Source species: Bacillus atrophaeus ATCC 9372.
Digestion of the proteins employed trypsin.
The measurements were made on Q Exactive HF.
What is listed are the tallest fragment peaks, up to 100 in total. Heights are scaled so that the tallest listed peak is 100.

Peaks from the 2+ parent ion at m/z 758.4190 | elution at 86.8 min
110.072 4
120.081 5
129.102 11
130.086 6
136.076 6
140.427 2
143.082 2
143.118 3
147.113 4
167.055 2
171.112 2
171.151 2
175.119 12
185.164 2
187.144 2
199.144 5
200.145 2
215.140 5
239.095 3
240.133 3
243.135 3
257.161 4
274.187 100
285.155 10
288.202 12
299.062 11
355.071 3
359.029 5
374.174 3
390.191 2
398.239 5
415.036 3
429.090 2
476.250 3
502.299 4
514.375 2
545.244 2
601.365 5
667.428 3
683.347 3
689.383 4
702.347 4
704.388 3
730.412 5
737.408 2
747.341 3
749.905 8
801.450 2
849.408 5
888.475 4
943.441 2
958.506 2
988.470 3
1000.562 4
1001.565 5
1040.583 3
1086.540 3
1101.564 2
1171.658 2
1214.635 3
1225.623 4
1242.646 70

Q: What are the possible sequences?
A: NGLLIRFPESDVR 99%

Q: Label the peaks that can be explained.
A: 120.081 -> Imm-F; 143.118 -> GL-CO internal; 171.112 -> GL internal; 175.119 -> y1; 257.161 -> a3; 274.187 -> y2; 285.155 -> b3; 398.239 -> b4; 476.250 -> y4; 667.428 -> b6; 702.347 -> y6; 749.905 -> p-NH3^2+; 849.408 -> y7; 1040.583 -> b9; 1101.564 -> y9-NH3; 1225.623 -> b11-NH3; 1242.646 -> b11

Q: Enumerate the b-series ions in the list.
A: b3, b4, b6, b9 and b11.

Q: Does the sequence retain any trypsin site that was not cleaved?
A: The count is 1, after R6.

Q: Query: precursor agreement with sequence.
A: With a calculated m/z of 758.4175, the error comes to +1.9 ppm.